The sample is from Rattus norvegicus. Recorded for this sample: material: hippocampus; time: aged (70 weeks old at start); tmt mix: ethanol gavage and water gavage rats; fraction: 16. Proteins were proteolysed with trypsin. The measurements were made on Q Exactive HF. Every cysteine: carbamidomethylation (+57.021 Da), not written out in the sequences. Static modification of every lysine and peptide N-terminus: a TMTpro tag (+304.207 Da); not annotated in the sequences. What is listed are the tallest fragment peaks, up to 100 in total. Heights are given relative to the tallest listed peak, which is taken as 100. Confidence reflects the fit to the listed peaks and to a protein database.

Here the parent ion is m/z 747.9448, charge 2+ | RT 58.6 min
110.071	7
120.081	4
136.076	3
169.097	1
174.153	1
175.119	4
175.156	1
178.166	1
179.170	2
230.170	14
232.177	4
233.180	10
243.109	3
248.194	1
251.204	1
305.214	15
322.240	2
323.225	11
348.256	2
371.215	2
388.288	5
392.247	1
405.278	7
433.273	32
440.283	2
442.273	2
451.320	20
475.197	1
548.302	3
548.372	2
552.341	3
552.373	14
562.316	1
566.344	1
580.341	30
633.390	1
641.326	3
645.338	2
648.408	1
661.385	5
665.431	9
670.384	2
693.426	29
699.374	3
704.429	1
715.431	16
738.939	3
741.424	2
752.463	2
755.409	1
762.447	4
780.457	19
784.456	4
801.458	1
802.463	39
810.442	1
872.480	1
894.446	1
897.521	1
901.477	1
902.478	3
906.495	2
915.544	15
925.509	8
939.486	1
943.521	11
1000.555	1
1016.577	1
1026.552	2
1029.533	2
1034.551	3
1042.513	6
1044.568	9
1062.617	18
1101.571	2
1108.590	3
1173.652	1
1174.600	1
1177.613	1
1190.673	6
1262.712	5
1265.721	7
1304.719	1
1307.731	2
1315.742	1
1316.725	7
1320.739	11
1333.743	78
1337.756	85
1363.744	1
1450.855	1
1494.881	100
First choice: QFISYTK
Est. probability: 99%
Mods: only the fixed ones | Theoretical neutral mass: 1493.8739 Da | Explained intensity: 54% | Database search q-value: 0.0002 | Organism: Rattus norvegicus
Annotation:
ion	m/z
y1	451.32
y2	552.37
y3	715.43
y4	802.46
y5	915.54
y6	1062.62
b1	433.27
b2	580.34
b3	693.43
b4	780.46
b5	943.52
b6	1044.57
y4-H2O	784.46
b4-H2O	762.45
b5-H2O	925.51
b6-H2O	1026.55
a1	405.28
a3	665.43
a4	752.46
a6	1016.58
prec-H2O²⁺	738.94
prec	1494.88
imm F	120.08
imm Y	136.08
cleaved tag	305.21